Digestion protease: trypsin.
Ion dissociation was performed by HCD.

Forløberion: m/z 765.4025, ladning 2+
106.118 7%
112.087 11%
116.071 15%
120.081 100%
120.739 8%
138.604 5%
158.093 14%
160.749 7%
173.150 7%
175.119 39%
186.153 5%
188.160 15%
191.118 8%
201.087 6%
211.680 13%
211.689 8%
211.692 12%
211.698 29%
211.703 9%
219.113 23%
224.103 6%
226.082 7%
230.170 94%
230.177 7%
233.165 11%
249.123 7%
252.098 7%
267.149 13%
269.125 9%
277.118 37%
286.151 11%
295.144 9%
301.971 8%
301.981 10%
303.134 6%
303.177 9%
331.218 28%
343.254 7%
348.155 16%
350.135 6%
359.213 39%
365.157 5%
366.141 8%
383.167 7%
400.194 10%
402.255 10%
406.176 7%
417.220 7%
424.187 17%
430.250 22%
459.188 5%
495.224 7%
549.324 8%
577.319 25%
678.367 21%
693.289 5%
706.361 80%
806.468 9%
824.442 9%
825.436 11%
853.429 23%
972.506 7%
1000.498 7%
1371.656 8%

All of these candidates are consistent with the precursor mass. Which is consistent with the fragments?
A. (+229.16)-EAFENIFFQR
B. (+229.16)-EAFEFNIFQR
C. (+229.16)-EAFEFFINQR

Final answer: C, (+229.16)-EAFEFFINQR.

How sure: very high, 99%
Labelled peaks:
mz,ion
112.087,R-17 immonium
120.081,F immonium
158.093,y1-17
175.119,y1
191.118,internal AF-28
219.113,internal AF
230.170,intact tag
249.123,internal FE-28
267.149,internal FF-28
277.118,internal FE
286.151,y2-17
295.144,internal FF
303.177,y2
331.218,a1
348.155,internal AFE
359.213,b1
400.194,y3-17
402.255,a2
406.176,internal FEF-18
417.220,y3
424.187,internal FEF
430.250,b2
495.224,internal AFEF
549.324,a3
577.319,b3
678.367,a4
706.361,b4
824.442,y6
825.436,a5
853.429,b5
972.506,a6
1000.498,b6